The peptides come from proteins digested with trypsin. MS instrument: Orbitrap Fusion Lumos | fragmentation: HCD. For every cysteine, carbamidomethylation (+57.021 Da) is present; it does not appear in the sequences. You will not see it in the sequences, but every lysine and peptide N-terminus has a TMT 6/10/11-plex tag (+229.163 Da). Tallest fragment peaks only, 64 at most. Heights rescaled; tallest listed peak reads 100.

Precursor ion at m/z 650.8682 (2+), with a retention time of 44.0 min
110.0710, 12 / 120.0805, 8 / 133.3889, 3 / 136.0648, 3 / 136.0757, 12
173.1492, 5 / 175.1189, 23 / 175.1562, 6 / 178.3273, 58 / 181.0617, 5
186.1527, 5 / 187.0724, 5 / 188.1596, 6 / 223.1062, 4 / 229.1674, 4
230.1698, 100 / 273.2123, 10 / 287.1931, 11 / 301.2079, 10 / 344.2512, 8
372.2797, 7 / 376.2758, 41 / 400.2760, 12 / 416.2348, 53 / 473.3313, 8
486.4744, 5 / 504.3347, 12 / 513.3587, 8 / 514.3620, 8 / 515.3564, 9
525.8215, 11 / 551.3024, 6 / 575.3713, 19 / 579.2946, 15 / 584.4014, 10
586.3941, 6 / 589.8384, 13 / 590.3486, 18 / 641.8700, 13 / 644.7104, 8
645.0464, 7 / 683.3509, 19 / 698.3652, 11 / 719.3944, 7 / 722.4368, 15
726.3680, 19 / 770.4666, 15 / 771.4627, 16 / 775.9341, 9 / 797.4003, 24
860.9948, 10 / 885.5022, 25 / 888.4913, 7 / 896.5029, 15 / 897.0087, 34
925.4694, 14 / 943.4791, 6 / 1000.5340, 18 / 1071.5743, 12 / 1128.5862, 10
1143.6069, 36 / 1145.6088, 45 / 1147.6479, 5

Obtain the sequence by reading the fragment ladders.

Precursor m/z 650.8682 at 2+ works out to 1299.722 Da neutral mass.

y ladder from the C-terminus, baseline water + proton = 19.018:
y1 376.2758: +357.2580 = K(+229.16)
y2 504.3347: +128.0589 = Q
y3 575.3713: +71.0366 = A
y4 722.4368: +147.0655 = F
y5 885.5022: +163.0654 = Y
y6 1000.5340: +115.0318 = D
From the final y ion to the full peptide (MH+): 300.20 = A with the terminal +229.16

b series, read from the N-terminus, starting from a proton (1.007):
b1 301.2079: +300.2006 = A with the terminal +229.16
b2 416.2348: +115.0269 = D
b3 579.2946: +163.0598 = Y
b4 726.3680: +147.0734 = F
b5 797.4003: +71.0323 = A
b6 925.4694: +128.0691 = Q
Step from the last b ion to MH+ less water: 357.25 = K(+229.16)

The matched peptide reads ADYFAQK and has a calculated mass of 1299.723 Da.

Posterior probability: 0.99
Peak assignments:
imm. F	120.0805
imm. Y	136.0757
cleaved tag	230.1698
a(1)	273.2123
b(1)	301.2079
y(1)	376.2758
b(2)	416.2348
y(2)	504.3347
a(3)	551.3024
y(3)	575.3713
b(3)	579.2946
p-H2O^2+	641.8700
y(4)	722.4368
b(4)	726.3680
b(5)	797.4003
y(5)	885.5022
b(6)	925.4694
y(6)	1000.5340